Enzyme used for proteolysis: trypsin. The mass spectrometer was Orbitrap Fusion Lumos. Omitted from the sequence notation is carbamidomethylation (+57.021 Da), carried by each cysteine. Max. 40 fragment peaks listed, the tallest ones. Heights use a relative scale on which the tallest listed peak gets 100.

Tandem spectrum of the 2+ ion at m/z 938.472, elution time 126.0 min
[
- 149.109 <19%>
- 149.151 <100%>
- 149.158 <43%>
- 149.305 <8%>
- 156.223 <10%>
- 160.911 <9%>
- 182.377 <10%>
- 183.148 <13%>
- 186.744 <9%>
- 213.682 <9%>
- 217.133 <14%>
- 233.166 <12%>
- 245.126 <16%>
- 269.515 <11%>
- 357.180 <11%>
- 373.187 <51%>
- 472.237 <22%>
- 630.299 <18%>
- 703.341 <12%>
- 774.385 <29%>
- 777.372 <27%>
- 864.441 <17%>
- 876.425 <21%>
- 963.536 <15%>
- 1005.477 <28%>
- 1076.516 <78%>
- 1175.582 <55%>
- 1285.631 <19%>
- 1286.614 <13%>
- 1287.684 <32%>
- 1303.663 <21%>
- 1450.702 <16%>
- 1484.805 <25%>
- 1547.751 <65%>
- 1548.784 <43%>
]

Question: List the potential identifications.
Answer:
1. LSQPFQVAEVFTGHMGK	confident, 99%

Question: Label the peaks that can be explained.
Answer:
217.133 → int. PF-CO
245.126 → int. PF
373.187 → int. QPF
472.237 → y4
630.299 → y6
774.385 → y14²⁺
777.372 → y7
876.425 → y8
1005.477 → y9
1076.516 → y10
1175.582 → y11
1285.631 → y12-H2O
1286.614 → y12-NH3
1303.663 → y12
1450.702 → y13
1547.751 → y14

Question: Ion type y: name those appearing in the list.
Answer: y4, y6, y7, y8, y9, y10, y11, y12, y13 and y14.

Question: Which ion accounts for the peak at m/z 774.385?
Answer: m/z 774.385, ion y14²⁺, the last 14 residues (PFQVAEVFTGHMGK), charge 2+.

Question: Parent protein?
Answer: ATP synthase F(1) complex subunit beta, mitochondrial (ATP5F1B, P06576), residues 464 to 480.